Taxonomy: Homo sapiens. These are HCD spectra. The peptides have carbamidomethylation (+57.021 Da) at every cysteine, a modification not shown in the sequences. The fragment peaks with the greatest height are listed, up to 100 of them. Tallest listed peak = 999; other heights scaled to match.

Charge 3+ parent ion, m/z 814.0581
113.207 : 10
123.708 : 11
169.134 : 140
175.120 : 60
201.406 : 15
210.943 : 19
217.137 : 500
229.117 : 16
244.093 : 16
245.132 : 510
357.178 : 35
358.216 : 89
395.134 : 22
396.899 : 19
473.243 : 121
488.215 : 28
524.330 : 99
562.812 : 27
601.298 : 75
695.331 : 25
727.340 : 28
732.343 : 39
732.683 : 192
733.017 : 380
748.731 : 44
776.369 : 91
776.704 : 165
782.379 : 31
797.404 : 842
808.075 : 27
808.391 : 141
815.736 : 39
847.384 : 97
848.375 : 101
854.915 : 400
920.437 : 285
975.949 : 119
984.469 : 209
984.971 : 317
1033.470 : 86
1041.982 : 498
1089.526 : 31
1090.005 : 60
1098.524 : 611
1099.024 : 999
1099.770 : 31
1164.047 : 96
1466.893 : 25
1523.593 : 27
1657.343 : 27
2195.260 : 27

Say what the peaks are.
175.120 y1+, 217.137 a2+, 229.117 LD internal, 244.093 DQ internal, 245.132 b2+, 357.178 LDQ internal, 358.216 b3+, 473.243 b4+, 488.215 MLDQ internal, 524.330 y4+, 562.812 y9++, 601.298 b5+, 732.343 b6+, 732.683 y18+++, 733.017 y18+++ 13C, 776.369 y19+++, 776.704 y19+++ 13C, 797.404 y13++, 808.391 p-NH3+++, 854.915 y14++, 920.437 y15++, 975.949 y16-NH3++, 984.469 y16++, 984.971 y16++ 13C, 1033.470 y17-NH3++, 1041.982 y17++, 1089.526 y18-H2O++, 1090.005 y18-NH3++, 1098.524 y18++, 1099.024 y18++ 13C, 1164.047 y19++

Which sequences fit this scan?
IMLDQMDPEQDREISDHVLR
Confidence: near certain, 99%